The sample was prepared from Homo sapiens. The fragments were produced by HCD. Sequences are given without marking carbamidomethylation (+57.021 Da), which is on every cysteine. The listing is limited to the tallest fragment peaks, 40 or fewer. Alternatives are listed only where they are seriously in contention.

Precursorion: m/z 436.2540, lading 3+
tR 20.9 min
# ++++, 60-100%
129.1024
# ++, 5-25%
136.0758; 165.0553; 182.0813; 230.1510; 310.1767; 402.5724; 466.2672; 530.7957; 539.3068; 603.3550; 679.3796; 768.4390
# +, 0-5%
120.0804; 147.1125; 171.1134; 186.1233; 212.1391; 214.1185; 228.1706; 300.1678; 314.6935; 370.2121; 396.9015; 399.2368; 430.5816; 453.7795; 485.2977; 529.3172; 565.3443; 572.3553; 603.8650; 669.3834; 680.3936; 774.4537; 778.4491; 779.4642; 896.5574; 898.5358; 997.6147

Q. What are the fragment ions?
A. 182.0813 is y1 +Y; 310.1767 is y2 +K; 466.2672 is y4 +GV; 679.3796 is y6 +NV; 778.4491 is y7 +V; 453.7795 is y8(2+) +K; 539.3068 is y10(2+) +GN; 603.3550 is y11(2+) +K; 402.5724 is y11(3+); 230.1510 is b2 +TK; 529.3172 is b5 +GNK; 314.6935 is b6(2+) +V; 530.7957 is y10-NH3(2+); 212.1391 is b2-H2O; 430.5816 is prec-NH3(3+); 186.1233 is int. KG; 214.1185 is int. VN; 228.1706 is int. KV; 300.1678 is int. KGN; 370.2121 is int. VNVG; 399.2368 is int. GNKV; 136.0758 is Y immonium

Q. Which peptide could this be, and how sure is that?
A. TKGNKVNVGVKY
Conf.: secure